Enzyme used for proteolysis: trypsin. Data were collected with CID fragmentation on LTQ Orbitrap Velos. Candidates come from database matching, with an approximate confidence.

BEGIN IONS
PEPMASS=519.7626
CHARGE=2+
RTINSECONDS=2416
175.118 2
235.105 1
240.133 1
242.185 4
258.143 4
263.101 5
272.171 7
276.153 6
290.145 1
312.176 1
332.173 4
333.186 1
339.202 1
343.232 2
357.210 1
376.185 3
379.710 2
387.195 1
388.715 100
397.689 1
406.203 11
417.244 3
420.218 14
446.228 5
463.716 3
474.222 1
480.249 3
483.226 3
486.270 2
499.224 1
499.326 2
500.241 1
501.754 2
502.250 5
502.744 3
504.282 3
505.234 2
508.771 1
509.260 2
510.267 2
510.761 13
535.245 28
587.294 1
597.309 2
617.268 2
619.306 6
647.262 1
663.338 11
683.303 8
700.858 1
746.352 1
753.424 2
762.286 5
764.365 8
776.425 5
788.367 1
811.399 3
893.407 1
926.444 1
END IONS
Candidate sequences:
1. FDLKDSASR (secure, 99%)
Formula: C44H71N13O16
Mass error: -3.4 ppm
Intensity explained: 65%
Bonds covered: 7 of 8
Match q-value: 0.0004
What each peak is: 175.118 [y(1)], 235.105 [a(2)], 242.185 [LK internal], 263.101 [b(2)], 332.173 [y(6)(2+)], 333.186 [y(3)], 357.210 [DLK internal], 376.185 [b(3)], 379.710 [y(7)-18(2+)], 388.715 [y(7)(2+)], 420.218 [y(4)], 446.228 [y(8)(2+)], 486.270 [b(4)-18], 504.282 [b(4)], 510.761 [parent-18(2+)], 535.245 [y(5)], 619.306 [b(5)], 663.338 [y(6)], 776.425 [y(7)]